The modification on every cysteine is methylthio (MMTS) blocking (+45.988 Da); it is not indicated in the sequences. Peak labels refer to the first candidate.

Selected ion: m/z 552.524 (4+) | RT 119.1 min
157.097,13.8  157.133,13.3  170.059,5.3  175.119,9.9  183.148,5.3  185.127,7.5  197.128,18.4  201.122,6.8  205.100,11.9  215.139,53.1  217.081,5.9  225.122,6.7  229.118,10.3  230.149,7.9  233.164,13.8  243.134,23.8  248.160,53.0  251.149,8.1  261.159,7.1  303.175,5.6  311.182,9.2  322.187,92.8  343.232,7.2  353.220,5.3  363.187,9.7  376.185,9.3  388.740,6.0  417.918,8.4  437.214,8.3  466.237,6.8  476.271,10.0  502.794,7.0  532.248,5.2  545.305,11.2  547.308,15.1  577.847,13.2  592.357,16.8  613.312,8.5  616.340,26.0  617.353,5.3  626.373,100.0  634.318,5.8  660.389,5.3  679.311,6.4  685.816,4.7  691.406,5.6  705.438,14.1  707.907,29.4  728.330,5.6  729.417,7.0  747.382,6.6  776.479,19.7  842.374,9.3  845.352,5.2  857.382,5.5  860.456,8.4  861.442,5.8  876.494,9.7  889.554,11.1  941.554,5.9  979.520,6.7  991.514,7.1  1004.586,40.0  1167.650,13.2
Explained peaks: 205.100 is a2, 175.119 is y1, 363.187 is b6++, 842.374 is y7, 613.312 is y5, 466.237 is y4, 728.330 is y6, 303.175 is y3
Proposed peptide: TMELHIIHDFKNDFYGAR, fairly high
Chemical formula: C100H147N27O28S
Calculated monoisotopic mass: 2206.0630 Da
Matched intensity: 7%
Bond coverage: 7 of 17
Protein match: Riboflavin kinase (FMN1, Q03778)
Location: 153-170
Taxon: Saccharomyces cerevisiae
Neutral mass: 2206.067 Da
Order taken from the database: T1-I6, I7-K11, G16-A17

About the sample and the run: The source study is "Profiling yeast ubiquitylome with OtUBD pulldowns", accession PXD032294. In terms of species, the sample is from Saccharomyces cerevisiae. The proteins had been digested by trypsin. Which instrument? Q Exactive.